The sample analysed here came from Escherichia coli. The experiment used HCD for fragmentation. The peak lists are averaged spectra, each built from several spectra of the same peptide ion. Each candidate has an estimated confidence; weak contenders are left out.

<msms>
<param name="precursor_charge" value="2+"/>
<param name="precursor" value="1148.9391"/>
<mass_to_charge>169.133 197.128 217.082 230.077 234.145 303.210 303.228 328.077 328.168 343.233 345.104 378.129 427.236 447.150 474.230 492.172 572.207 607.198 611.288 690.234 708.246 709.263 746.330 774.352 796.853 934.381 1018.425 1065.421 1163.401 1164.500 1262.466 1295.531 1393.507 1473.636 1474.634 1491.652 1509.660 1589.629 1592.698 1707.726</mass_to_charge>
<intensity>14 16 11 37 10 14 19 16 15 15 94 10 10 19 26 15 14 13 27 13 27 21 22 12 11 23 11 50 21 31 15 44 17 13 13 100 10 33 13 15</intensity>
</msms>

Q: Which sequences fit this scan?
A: DNDFDTPVMVMC[+57.0215]YHGNS[+79.9663]SK (fairly confident, 90%); else DNDFDTPVMVMC[+57.0215]YHGNSS[+79.9663]K (doubtful, 10%)
Same sequence; the site is what is uncertain.

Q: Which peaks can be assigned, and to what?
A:
y2+: 234.145
y5+: 572.207
y6+: 709.263
y9+: 1163.401
y10+: 1262.466
y11+: 1393.507
y13+: 1589.629
b2+: 230.077
b3+: 345.104
b4+: 492.172
b5+: 607.198
b6+: 708.246
y5-H3PO4+: 474.230
y6-H3PO4+: 611.288
y7-H3PO4+: 774.352
y8-H3PO4+: 934.381
y9-H3PO4+: 1065.421
y10-H3PO4+: 1164.500
y11-H3PO4+: 1295.531
y13-H3PO4+: 1491.652
y13-H3PO4++: 746.330
y14-H3PO4+: 1592.698
y14-H3PO4++: 796.853
b3-NH3+: 328.077
b6-H2O+: 690.234
int. PV-CO: 169.133
int. PV: 197.128
int. DT: 217.082
int. PVM: 328.168
int. DFD: 378.129
int. PVMV: 427.236